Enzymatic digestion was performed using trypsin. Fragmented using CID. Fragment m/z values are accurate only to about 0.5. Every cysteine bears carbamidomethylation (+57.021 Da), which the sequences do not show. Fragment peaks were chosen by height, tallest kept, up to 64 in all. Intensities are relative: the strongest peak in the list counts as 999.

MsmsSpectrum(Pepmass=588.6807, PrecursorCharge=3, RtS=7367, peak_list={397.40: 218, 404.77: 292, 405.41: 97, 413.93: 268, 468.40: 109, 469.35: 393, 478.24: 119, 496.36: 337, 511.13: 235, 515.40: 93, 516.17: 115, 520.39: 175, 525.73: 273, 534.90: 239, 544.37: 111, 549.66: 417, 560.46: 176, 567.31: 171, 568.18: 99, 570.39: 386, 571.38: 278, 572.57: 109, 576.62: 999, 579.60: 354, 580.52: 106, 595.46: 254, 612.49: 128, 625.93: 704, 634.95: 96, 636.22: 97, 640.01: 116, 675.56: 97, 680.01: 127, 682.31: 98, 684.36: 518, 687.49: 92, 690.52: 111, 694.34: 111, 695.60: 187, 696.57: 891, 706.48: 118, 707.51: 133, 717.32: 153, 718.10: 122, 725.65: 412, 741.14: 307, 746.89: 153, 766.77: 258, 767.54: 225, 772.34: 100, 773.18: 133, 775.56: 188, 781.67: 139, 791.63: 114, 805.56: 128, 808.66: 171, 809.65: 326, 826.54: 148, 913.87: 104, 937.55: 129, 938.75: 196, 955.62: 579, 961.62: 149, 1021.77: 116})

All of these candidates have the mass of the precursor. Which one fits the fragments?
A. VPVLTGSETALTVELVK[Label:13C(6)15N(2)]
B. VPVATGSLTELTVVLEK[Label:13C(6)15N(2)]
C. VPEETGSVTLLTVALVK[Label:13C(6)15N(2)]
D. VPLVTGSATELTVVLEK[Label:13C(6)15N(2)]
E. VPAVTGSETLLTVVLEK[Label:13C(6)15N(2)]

B, VPVATGSLTELTVVLEK[Label:13C(6)15N(2)]. Count the b and y ions that match: 7 for A, 16 for B, 1 for C, 13 for D and 12 for E.

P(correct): 0.99
Interpreted peaks:
m/z 397.40: y3 +LEK[Label:13C(6)15N(2)]
m/z 496.36: y4 +V
m/z 595.46: y5 +V
m/z 696.57: y6 +T
m/z 809.65: y7 +L
m/z 938.75: y8 +E
m/z 520.39: y9++ +T
m/z 468.40: b5
m/z 612.49: b7 +GS
m/z 725.65: b8 +L
m/z 826.54: b9 +T
m/z 413.93: b9++
m/z 955.62: b10 +E
m/z 534.90: b11++ +L
m/z 634.95: b13++ +TV
m/z 684.36: b14++ +V
m/z 741.14: b15++ +L
m/z 805.56: b16++ +E
m/z 625.93: b13-H2O++